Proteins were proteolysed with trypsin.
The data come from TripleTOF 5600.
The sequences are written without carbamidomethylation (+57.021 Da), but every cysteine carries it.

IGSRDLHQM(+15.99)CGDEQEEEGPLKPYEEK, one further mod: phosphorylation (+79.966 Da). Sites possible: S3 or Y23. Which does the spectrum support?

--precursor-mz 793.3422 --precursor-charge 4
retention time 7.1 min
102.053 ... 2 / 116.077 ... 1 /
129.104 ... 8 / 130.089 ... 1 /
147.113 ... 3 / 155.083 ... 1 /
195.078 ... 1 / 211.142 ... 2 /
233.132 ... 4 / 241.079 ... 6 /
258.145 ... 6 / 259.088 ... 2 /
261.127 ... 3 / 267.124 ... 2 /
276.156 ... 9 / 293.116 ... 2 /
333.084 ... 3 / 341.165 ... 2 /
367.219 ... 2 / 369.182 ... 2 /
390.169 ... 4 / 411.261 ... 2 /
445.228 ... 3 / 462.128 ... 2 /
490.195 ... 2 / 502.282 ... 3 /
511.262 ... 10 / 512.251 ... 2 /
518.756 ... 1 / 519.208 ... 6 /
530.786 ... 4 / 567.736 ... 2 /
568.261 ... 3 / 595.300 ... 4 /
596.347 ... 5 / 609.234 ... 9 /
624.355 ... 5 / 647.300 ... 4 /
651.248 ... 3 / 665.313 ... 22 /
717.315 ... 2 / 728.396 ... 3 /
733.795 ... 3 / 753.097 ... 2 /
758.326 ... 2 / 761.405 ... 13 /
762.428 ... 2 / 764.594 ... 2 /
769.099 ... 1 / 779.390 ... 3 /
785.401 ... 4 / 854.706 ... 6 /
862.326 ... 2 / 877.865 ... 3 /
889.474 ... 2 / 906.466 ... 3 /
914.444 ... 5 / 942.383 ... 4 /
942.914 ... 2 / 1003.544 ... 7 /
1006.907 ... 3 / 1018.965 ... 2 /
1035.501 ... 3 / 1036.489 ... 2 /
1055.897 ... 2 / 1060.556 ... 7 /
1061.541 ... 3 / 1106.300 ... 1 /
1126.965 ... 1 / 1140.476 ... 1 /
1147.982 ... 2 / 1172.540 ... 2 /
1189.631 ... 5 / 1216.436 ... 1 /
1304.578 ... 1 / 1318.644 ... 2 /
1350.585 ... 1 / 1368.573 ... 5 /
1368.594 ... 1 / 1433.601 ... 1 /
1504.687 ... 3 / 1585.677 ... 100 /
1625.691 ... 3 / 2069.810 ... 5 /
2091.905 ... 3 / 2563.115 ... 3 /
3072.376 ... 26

The site is S3: IGS(+79.97)RDLHQM(+15.99)CGDEQEEEGPLKPYEEK. S3 fits b5 at 609.234, y5 at 665.313 and y9 at 1060.556; the alternative, Y23, fails to.

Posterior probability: 0.99
Peak annotations: 102.053 (immonium E) | 129.104 (y1-H2O) | 147.113 (y1) | 258.145 (y2-H2O) | 276.156 (y2) | 333.084 (internal CGD) | 445.228 (b8-H3PO4^2) | 462.128 (internal CGDE) | 502.282 (y8^2) | 511.262 (b5-H3PO4) | 518.756 (b9-H3PO4^2) | 519.208 (internal PYEE) | 530.786 (y9^2) | 567.736 (b9^2) | 568.261 (y4) | 595.300 (y10^2) | 609.234 (b5) | 624.355 (b6-H3PO4) | 647.300 (y5-H2O) | 665.313 (y5) | 728.396 (internal PLKPYE) | 733.795 (b12^2) | 761.405 (b7-H3PO4) | 779.390 (y13-H2O^2) | 854.706 (y21^3) | 862.326 (b14^2) | 877.865 (b15-H3PO4^2) | 889.474 (b8-H3PO4) | 942.383 (b16-H3PO4^2) | 1003.544 (y8) | 1006.907 (b17-H3PO4^2) | 1036.489 (b9-H3PO4) | 1055.897 (b17^2) | 1060.556 (y9) | 1140.476 (b20-H3PO4^2) | 1147.982 (y19-NH3^2) | 1189.631 (y10) | 1318.644 (y11) | 1368.573 (b12-H3PO4) | 1585.677 (prec^2) | 1625.691 (b14-H3PO4) | 2069.810 (b18-H3PO4)